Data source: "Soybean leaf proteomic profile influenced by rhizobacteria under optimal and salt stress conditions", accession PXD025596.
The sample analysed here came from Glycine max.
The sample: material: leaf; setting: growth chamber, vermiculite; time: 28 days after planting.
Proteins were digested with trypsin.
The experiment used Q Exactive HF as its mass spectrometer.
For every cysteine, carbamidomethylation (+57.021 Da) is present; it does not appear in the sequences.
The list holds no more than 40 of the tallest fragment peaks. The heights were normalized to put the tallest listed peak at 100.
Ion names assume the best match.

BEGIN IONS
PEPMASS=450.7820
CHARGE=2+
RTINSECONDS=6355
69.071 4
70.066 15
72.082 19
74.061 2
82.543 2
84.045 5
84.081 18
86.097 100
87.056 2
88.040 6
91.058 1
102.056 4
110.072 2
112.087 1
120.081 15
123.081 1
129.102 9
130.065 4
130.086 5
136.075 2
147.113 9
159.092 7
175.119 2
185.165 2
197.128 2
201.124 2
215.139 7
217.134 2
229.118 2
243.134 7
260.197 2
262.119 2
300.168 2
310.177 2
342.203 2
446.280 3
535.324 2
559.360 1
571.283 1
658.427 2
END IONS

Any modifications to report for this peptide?
No, nothing to report.

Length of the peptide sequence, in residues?
Residue count: 7.

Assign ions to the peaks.
  147.113 y1
  260.197 y2
  446.280 y3
  559.360 y4
  658.427 y5
  243.134 b2
  342.203 b3
  129.102 y1-18
  130.086 y1-17
  215.139 a2
  201.124 internal EV-28
  229.118 internal EV
  300.168 internal LW
  72.082 imm(V)
  84.045 imm(E-18)
  84.081 imm(K-17)
  86.097 imm(L/I)
  102.056 imm(E)
  159.092 imm(W)

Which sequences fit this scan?
1. IEVLWLK (98%)